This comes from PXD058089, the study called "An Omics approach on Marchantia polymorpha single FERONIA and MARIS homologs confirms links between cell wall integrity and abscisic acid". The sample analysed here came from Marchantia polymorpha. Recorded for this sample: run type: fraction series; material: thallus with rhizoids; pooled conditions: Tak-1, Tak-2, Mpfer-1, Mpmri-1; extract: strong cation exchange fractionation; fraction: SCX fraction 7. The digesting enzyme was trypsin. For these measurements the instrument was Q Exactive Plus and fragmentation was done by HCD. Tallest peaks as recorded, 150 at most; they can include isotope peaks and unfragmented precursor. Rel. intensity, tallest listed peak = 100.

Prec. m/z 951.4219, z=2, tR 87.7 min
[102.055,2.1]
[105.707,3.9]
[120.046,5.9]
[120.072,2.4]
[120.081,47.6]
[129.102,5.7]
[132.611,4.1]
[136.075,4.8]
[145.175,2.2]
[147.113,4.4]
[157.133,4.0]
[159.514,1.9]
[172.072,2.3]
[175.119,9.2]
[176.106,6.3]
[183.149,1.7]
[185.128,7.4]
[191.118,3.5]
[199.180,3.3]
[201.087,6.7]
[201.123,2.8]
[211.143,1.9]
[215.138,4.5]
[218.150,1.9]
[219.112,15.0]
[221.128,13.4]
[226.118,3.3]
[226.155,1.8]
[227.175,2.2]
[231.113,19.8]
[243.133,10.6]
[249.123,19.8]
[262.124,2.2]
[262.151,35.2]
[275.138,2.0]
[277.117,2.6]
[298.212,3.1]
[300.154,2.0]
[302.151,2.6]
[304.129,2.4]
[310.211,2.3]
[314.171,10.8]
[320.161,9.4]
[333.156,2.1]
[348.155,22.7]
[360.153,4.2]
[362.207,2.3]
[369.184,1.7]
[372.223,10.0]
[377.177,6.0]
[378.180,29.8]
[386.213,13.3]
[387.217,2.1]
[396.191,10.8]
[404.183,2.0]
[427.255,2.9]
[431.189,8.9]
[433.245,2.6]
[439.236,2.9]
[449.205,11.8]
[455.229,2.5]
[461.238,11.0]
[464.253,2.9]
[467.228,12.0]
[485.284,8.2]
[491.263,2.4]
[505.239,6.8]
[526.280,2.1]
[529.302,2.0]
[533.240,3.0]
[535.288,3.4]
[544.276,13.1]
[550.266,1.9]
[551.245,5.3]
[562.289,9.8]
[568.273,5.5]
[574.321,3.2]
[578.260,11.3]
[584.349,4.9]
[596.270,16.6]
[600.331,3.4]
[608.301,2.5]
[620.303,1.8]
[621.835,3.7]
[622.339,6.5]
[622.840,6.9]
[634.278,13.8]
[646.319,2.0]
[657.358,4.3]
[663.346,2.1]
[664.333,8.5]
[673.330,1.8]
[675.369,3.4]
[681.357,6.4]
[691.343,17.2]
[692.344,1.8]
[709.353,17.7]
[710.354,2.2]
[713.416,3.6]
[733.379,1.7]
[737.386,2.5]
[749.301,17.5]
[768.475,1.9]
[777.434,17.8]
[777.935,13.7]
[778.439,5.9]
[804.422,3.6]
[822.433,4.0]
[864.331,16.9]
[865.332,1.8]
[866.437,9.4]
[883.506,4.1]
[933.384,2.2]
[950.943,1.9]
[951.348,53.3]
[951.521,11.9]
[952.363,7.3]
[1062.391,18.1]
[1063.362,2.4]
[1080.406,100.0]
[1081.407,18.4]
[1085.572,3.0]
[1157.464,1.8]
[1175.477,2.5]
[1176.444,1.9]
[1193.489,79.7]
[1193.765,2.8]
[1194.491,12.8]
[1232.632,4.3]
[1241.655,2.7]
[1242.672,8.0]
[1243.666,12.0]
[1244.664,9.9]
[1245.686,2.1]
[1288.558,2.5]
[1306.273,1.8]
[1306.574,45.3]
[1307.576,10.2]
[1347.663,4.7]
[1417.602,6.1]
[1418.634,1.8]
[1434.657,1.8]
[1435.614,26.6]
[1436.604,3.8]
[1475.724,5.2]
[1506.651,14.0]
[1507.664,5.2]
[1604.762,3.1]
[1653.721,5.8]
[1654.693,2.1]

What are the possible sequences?
FTFAELIESDDEQDSR
Assignment confidence: 0.99

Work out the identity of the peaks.
| m/z | ion |
|---|---|
| 175.119 | y1 |
| 262.151 | y2 |
| 377.177 | y3 |
| 505.239 | y4 |
| 634.278 | y5 |
| 749.301 | y6 |
| 864.331 | y7 |
| 1080.406 | y9 |
| 1193.489 | y10 |
| 1306.574 | y11 |
| 1435.614 | y12 |
| 1506.651 | y13 |
| 1653.721 | y14 |
| 249.123 | b2 |
| 396.191 | b3 |
| 467.228 | b4 |
| 596.270 | b5 |
| 709.353 | b6 |
| 822.433 | b7 |
| 360.153 | y3-NH3 |
| 1062.391 | y9-H2O |
| 1175.477 | y10-H2O |
| 1288.558 | y11-H2O |
| 1417.602 | y12-H2O |
| 231.113 | b2-H2O |
| 378.180 | b3-H2O |
| 578.260 | b5-H2O |
| 691.343 | b6-H2O |
| 804.422 | b7-H2O |
| 221.128 | a2 |
| 439.236 | a4 |
| 568.273 | a5 |
| 681.357 | a6 |
| 191.118 | int FA-CO |
| 199.180 | int LI-CO |
| 201.087 | int AE |
| 215.138 | int EL-CO |
| 219.112 | int FA |
| 227.175 | int LI |
| 243.133 | int EL |
| 302.151 | int TFA-H2O |
| 314.171 | int AEL |
| 320.161 | int TFA |
| 348.155 | int FAE |
| 427.255 | int AELI |
| 449.205 | int TFAE |
| 461.238 | int FAEL |
| 102.055 | immonium E |
| 120.081 | immonium F |
| 692.344 | b6-H2O isotope |
| 710.354 | b6 isotope |
| 865.332 | y7 isotope |
| 1081.407 | y9 isotope |
| 1194.491 | y10 isotope |
| 1307.576 | y11 isotope |
| 1507.664 | y13 isotope |